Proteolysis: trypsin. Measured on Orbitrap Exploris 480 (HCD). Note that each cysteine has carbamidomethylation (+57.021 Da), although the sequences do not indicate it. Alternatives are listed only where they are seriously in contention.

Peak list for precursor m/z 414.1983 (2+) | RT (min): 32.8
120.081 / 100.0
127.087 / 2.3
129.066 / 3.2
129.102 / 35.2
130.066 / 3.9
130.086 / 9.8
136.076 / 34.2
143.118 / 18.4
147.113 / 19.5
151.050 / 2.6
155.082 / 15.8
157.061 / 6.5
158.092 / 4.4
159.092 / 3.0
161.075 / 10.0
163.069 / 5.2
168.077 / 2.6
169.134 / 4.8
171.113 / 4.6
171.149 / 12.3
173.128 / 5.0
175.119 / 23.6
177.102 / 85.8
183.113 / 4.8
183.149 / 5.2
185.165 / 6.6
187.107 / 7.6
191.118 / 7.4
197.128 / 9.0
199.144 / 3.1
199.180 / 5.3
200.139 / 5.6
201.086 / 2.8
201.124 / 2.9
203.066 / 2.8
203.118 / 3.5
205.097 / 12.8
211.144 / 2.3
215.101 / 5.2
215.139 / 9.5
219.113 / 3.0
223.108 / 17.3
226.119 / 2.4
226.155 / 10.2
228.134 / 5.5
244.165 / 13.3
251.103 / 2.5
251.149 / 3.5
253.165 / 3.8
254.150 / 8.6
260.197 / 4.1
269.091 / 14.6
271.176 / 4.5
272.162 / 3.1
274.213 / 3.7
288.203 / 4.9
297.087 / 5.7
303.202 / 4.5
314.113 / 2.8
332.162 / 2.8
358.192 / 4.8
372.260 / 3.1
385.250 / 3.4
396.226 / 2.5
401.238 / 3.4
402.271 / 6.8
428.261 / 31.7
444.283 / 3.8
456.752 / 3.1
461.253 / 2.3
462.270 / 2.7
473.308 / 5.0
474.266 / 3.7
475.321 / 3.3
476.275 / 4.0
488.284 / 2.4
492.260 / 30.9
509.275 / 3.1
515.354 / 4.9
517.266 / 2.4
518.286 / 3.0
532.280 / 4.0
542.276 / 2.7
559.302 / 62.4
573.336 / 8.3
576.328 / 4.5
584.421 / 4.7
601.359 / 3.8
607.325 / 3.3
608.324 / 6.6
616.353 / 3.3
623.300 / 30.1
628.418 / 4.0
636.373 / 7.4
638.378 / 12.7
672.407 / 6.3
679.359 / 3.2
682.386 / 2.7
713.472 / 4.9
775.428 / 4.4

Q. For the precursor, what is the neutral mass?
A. By the relation M = (m/z − 1.00728) × 2, M is 826.382 Da.

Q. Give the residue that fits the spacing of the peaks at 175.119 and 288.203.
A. Measured gap 113.084 versus residue mass 113.084: a match to leucine or isoleucine (L/I).

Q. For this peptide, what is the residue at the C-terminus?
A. R, that is, arginine.

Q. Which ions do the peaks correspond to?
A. imm F = 120.081, y1-NH3+ = 158.092, y1+ = 175.119, a2+ = 177.102, b2+ = 205.097, y2-NH3+ = 271.176, y2+ = 288.203, y4-CH4SO+ = 428.261, y4+ = 492.260, y5-CH4SO+ = 559.302, y5+ = 623.300

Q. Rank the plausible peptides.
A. GFMGM[Oxidation]LR, high

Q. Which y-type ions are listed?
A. y1, y2, y4 and y5.

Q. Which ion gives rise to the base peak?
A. Assignment for m/z 120.081: imm F, i.e. the immonium ion of phenylalanine.

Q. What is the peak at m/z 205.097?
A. m/z 205.097 is labelled b2+, which refers to the first 2 residues (GF), charge 1+.

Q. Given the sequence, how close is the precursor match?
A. By calculation the m/z is 414.1988, which means an error of -1.1 ppm.